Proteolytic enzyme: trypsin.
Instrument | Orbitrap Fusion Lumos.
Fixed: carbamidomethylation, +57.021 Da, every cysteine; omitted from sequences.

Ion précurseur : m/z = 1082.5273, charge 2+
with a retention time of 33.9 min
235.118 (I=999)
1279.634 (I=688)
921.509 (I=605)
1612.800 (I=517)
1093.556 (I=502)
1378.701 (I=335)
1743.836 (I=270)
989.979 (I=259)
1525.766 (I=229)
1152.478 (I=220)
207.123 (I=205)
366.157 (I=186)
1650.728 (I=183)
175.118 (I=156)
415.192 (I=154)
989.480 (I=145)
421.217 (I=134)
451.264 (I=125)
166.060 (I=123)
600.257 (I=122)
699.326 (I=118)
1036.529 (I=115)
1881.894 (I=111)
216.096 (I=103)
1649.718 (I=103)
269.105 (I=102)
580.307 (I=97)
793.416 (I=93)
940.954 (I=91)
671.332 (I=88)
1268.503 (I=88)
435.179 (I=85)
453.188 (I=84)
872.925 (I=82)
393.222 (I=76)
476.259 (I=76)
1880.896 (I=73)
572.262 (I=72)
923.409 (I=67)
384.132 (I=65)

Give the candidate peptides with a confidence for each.
SVPHMSFVWGDKNVEYLR, 0.99

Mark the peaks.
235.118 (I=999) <internal PH>
1279.634 (I=688) <y_10>
921.509 (I=605) <y_7>
1612.800 (I=517) <y_13>
1093.556 (I=502) <y_9>
1378.701 (I=335) <y_11>
1743.836 (I=270) <y_14>
989.979 (I=259) <y_16^2 13C>
1525.766 (I=229) <y_12>
1152.478 (I=220) <n/a>
207.123 (I=205) <internal PH-28>
366.157 (I=186) <internal PHM>
1650.728 (I=183) <n/a>
175.118 (I=156) <y_1>
415.192 (I=154) <internal GDKN>
989.480 (I=145) <y_16^2>
421.217 (I=134) <b_4>
451.264 (I=125) <y_3>
166.060 (I=123) <n/a>
600.257 (I=122) <internal PHMSF>
699.326 (I=118) <internal PHMSFV>
1036.529 (I=115) <y_8>
1881.894 (I=111) <y_15 13C>
216.096 (I=103) <n/a>
1649.718 (I=103) <n/a>
269.105 (I=102) <internal HM>
580.307 (I=97) <y_4>
793.416 (I=93) <y_6>
940.954 (I=91) <y_15^2>
671.332 (I=88) <n/a>
1268.503 (I=88) <n/a>
435.179 (I=85) <n/a>
453.188 (I=84) <internal PHMS>
872.925 (I=82) <n/a>
393.222 (I=76) <a_4>
476.259 (I=76) <n/a>
1880.896 (I=73) <y_15>
572.262 (I=72) <n/a>
923.409 (I=67) <n/a>
384.132 (I=65) <n/a>

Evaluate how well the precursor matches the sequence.
Calc. m/z 1082.5358, error -7.9 ppm.

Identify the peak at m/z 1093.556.
Identity of m/z 1093.556: y_9 - the last 9 residues (GDKNVEYLR), charge 1+.

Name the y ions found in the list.
y1, y3, y4, y6, y7, y8, y9, y10, y11, y12, y13, y14, y15 and y16.